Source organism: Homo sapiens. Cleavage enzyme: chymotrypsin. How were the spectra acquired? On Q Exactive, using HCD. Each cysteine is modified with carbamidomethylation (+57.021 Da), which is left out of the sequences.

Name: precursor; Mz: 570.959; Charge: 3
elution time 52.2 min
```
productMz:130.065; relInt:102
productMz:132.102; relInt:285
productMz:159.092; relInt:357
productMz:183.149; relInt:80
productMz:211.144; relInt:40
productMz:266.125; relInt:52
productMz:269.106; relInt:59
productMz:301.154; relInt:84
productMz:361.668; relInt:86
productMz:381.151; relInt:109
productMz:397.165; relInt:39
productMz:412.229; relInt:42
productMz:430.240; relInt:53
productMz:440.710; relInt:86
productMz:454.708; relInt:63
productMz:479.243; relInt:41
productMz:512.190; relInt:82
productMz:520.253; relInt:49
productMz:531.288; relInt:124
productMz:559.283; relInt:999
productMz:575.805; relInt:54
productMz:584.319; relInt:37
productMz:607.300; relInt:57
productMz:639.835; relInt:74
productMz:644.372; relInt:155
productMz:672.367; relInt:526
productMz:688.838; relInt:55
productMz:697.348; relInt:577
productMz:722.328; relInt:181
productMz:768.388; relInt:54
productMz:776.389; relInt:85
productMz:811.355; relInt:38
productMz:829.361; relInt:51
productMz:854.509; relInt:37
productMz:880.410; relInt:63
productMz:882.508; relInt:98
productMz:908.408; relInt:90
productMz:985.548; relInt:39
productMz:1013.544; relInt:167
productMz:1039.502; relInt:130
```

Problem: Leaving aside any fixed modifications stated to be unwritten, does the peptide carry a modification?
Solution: No, there is none to report.

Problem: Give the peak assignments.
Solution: 132.10 (y1), 829.36 (y6), 1039.50 (y8), 520.25 (y8^2), 430.24 (b4), 559.28 (b5), 672.37 (b6), 882.51 (b8), 1013.54 (b9), 575.81 (b10^2), 639.84 (b11^2), 697.35 (b12^2), 811.36 (y6-H2O), 412.23 (b4-H2O), 688.84 (b12-NH3^2), 531.29 (a5), 644.37 (a6), 854.51 (a8), 985.55 (a9), 183.15 (internal-LP-CO), 211.14 (internal-LP), 266.13 (internal-HQ), 269.11 (internal-MH), 381.15 (internal-HQD), 397.17 (internal-MHQ), 479.24 (internal-PIMH), 512.19 (internal-MHQD), 607.30 (internal-PIMHQ), 722.33 (internal-PIMHQD), 159.09 (immonium W)

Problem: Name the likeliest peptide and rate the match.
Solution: RSVSELPIMHQDWL
Posterior probability: 99%
Also possible: -

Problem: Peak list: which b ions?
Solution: b4, b5, b6, b8, b9, b10, b11 and b12.

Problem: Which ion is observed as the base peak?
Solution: m/z: 559.283 | Ion: b5 | Description: the first 5 residues (RSVSE), charge 1+